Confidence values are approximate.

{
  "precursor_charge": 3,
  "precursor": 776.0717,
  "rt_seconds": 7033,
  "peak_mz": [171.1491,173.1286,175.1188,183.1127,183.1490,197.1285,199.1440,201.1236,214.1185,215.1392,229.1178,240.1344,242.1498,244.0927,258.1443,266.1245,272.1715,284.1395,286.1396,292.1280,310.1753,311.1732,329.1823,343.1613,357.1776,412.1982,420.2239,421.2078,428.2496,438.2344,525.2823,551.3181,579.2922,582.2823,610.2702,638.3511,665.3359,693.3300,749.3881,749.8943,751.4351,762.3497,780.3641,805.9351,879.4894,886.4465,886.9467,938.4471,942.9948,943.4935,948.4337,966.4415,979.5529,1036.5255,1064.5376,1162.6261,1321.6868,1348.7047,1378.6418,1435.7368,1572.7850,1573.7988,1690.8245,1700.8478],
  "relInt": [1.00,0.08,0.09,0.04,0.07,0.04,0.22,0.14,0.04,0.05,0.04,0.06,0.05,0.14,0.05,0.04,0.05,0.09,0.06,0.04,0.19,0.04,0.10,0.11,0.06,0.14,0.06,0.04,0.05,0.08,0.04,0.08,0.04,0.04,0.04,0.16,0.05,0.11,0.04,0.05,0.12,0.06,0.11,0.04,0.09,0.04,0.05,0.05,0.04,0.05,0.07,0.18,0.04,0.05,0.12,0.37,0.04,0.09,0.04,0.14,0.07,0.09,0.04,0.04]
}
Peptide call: VVGGEIAGAHSWPWQISLQYK
Est. probability: 99%
Competing matches: n/a
Calculated monoisotopic mass: 2325.1906 Da
Mass error: +1.1 ppm
Share of listed intensity explained: 73%
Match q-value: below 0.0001
From protein: pancreatic elastase (ELA3, E6ZF37)
Organism: Dicentrarchus labrax
Observed mass: 2325.193 Da
Order not fixed by the main ion series: G3-E5, G8-A9, P13-W14, Y20-K21
Fragment assignments: 310.18 -> y2, 438.23 -> y3, 551.32 -> y4, 638.35 -> y5, 751.44 -> y6, 879.49 -> y7, 1162.63 -> y9, 1348.70 -> y10, 1435.74 -> y11, 1572.79 -> y12, 1700.85 -> y14, 886.45 -> y15^2, 942.99 -> y16^2, 1064.54 -> y19^2, 199.14 -> b2, 420.22 -> y3-18, 421.21 -> y3-17, 171.15 -> a2, 173.13 -> IS-28 internal, 183.11 -> IS-18 internal, 201.12 -> IS internal, 214.12 -> VGG internal, 242.15 -> QI internal, 244.09 -> GGE internal, 266.12 -> GAH internal, 284.14 -> WP internal, 292.13 -> QY internal, 311.17 -> QIS-18 internal, 329.18 -> QIS internal, 343.16 -> VGGE internal, 357.18 -> GGEI internal, 412.20 -> PWQ internal, 525.28 -> PWQI internal, 886.95 -> y15^2+i, 943.49 -> y16^2+i, 1573.80 -> y12+i

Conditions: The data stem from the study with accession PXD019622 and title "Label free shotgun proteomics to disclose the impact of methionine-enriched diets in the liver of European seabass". The sample derives from Dicentrarchus labrax. Recorded for this sample: material: liver; time: 85 days of feeding. The peptides come from proteins digested with trypsin. The spectra were recorded on Q Exactive.